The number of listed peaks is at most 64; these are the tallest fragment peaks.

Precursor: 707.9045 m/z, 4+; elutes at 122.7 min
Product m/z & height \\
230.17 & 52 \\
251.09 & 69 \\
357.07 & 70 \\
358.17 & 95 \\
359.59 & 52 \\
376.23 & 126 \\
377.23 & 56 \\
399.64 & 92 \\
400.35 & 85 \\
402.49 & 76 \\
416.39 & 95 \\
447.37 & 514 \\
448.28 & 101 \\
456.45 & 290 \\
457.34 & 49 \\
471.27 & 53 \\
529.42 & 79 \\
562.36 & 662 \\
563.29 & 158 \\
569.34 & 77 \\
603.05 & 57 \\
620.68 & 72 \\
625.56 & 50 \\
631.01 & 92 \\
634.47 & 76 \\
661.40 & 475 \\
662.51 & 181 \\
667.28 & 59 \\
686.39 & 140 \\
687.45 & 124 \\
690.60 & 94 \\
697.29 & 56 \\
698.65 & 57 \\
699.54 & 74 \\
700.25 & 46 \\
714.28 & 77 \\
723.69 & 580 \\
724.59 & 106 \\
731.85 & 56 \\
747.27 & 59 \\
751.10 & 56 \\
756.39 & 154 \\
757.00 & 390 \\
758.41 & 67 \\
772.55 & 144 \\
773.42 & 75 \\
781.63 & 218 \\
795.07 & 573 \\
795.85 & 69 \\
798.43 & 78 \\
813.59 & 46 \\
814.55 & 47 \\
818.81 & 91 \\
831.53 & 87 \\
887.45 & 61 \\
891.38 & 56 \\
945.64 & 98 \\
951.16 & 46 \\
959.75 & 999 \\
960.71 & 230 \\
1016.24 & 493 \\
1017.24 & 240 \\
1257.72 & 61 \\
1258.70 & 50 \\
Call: [TMT6plex]-MK[TMT6plex]LPQFGISTPGSDLHVN[Deamidated]AK[TMT6plex]
P(correct): 98%
Formula: C119[13C]12H213N28[15N]3O35S
Calculated mass: 2827.5875 Da
Bond coverage: 9 of 19
Protein: Neuroblast differentiation-associated protein AHNAK (AHNAK, Q09666)
Location: 5406-5425
Measured neutral mass: 2827.589 Da
Residues whose order the peaks leave open: M1-L3, P4-G7, I8-T10, P11-D14
Annotated peaks: 376.23: y1, 447.37: y2, 562.36: y3, 661.40: y4, 798.43: y5, 399.64: y5++, 456.45: y6++, 831.53: b3, 416.39: b3++, 631.01: b7++, 781.63: b10++, 959.75: b14++, 1016.24: b15++, 723.69: b16+++, 795.07: b18+++, 818.81: b19+++, 358.17: y1-H2O, 814.55: b3-NH3, 772.55: b10-H2O++, 690.60: a2, 448.28: y2 M+1, 563.29: y3 M+1, 662.51: y4 M+1

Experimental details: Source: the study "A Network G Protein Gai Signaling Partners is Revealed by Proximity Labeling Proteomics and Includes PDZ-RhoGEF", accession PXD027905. Sample source (organism): Homo sapiens. Digested with trypsin. The peptide ions were fragmented by CID; the mass spectrometer was Orbitrap Fusion. Fragment m/z values are accurate only to about 0.5.